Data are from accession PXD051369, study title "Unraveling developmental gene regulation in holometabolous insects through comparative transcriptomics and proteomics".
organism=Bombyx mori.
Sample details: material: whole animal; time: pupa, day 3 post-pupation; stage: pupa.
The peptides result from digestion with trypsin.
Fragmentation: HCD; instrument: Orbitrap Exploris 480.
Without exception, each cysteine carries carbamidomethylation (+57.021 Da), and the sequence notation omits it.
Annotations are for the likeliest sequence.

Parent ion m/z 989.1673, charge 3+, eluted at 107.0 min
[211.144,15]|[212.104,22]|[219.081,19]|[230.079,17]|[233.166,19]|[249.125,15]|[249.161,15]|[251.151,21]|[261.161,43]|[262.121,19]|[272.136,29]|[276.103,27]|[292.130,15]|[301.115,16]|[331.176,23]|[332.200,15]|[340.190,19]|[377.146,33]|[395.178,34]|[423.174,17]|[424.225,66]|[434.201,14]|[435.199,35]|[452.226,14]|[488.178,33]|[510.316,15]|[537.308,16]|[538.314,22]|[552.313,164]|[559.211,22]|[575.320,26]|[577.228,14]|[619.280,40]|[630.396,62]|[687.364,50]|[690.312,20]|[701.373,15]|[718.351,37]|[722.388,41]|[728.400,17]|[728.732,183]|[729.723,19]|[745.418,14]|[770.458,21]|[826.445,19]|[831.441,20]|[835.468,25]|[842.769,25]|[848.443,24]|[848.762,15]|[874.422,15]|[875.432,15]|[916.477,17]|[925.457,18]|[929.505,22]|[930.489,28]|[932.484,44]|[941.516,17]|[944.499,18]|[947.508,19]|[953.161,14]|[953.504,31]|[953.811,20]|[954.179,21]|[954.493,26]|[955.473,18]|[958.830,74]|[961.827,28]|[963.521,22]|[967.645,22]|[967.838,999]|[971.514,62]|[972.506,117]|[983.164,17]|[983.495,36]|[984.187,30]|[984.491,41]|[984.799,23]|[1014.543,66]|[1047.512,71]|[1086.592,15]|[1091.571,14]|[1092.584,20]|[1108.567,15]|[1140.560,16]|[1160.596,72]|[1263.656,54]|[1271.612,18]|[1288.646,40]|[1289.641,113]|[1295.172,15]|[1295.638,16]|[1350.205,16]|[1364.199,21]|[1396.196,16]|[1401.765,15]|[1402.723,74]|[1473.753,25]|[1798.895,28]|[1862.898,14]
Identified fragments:
y6	687.364
y9^2 +FLR	552.313
y17^2	930.489
y19^2 +PA	1014.543
y20^2 +R	1092.584
y25^3	916.477
b2 +AM(ox)	219.081
b3 +G	276.103
b4 +F	423.174
b17^2	874.422
b18 +D	1862.898
b26^2	1396.196
y7-NH3	826.445
y9-NH3	1086.592
y11-NH3	1288.646
y12-NH3^2	701.373
y23-NH3^2	1263.656
b3-CH4SO	212.104
b18-CH4SO	1798.895
a4	395.178
prec-CH4SO^3	967.838
prec-H2O^3	983.164
prec-NH3^3	983.495
Peptide matches:
- AM(ox)GFPFDRPAPAATTLSDFLRPNMAVR 90%
Chemical formula: C132H205N37O37S2
Monoisotopic mass: 2964.4739 Da
Intensity explained: 42%
Bonds covered: 10 of 26
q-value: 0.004
Order taken from the database: A1-M2, P5-D7, P9-A10, P11-S17, F19-R21, P22-V26
Likely co-fragmented peptide: EFNDALELDTIVNASGDR (2+, m/z 989.97): y4 434.201, b5 577.228, y6 619.280, b6 690.312, y7 718.351, y8 831.441, y9 932.484, y10 1047.512, y11 1160.596, y12 1289.641, y13 1402.723, y14 1473.753